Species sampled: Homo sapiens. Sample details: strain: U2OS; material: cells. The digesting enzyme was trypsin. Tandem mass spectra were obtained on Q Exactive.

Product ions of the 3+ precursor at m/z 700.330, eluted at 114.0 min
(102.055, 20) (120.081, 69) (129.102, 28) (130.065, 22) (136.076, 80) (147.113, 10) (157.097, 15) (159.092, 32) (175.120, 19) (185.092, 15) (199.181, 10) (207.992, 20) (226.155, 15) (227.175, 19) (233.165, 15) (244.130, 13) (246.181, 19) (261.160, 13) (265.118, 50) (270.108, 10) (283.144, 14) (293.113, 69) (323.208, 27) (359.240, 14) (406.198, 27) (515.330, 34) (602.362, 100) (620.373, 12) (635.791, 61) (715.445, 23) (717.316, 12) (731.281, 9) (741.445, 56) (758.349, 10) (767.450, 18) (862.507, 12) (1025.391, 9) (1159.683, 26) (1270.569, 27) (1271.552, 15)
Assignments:
mz,ion
147.113,y_1 +K
246.181,y_2 +V
758.349,y_6
1270.569,y_12
635.791,y_12 2+
717.316,y_13 2+ +Y
293.113,b_2 +YE
406.198,b_3 +L
129.102,y_1-H2O
265.118,a_2
199.181,int LL-CO
227.175,int LL
233.165,int LF-CO
244.130,int GSV
261.160,int LF
270.108,int PGD
102.055,immonium E
120.081,immonium F
136.076,immonium Y
Shortlist:
#1 YELLFYPGDGSVEMHDVK (0.90)
Modifications: none
Elemental formula: C96H139N21O30S
Calculated mass: 2097.9717 Da
Intensity explained: 53%
Cleavages seen: 7 of 17
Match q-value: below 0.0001
Protein: Nucleoside diphosphate kinase homolog 7 (NME7, Q9Y5B8)
Taxon: Homo sapiens
Measured neutral mass: 2097.968 Da
Residues whose order the peaks leave open: Y1-E2, L4-F5, P7-V12, E13-D16